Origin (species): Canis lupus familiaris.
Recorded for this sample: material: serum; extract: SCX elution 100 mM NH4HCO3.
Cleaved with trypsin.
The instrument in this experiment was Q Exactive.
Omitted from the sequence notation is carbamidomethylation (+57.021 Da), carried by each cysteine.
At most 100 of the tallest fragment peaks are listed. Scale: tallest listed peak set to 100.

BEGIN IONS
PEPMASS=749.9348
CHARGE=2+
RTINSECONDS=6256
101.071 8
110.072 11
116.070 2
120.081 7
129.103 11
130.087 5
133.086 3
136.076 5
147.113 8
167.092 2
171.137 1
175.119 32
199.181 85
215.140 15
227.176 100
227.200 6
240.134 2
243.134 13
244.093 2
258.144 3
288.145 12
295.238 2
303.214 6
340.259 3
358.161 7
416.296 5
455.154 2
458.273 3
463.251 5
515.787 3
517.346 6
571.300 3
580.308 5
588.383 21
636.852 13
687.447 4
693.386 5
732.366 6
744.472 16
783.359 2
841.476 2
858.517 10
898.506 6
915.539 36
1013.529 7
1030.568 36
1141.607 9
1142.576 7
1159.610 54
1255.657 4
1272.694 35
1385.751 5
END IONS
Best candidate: ILIEDGNGVATLKR, 0.99
Mods: none; Theoretical neutral mass: 1497.8515 Da; Bonds covered: 13 of 13; Protein: Complement C3 (C3, A0A8C0NYP3); Precursor neutral mass: 1497.855 Da; Order not shown by the fragments: none
Marked peaks:
y1: 175.119
y2: 303.214
y3: 416.296
y4: 517.346
y5: 588.383
y6: 687.447
y7: 744.472
y8: 858.517
y9: 915.539
y9²⁺: 458.273
y10: 1030.568
y10²⁺: 515.787
y11: 1159.610
y11²⁺: 580.308
y12: 1272.694
y12²⁺: 636.852
y13²⁺: 693.386
b2: 227.176
b3: 340.259
y9-NH3: 898.506
y10-NH3: 1013.529
y11-H2O: 1141.607
y11-NH3: 1142.576
y11-H2O²⁺: 571.300
y12-NH3: 1255.657
a2: 199.181
internal TL: 215.140
internal IE: 243.134
internal IED: 358.161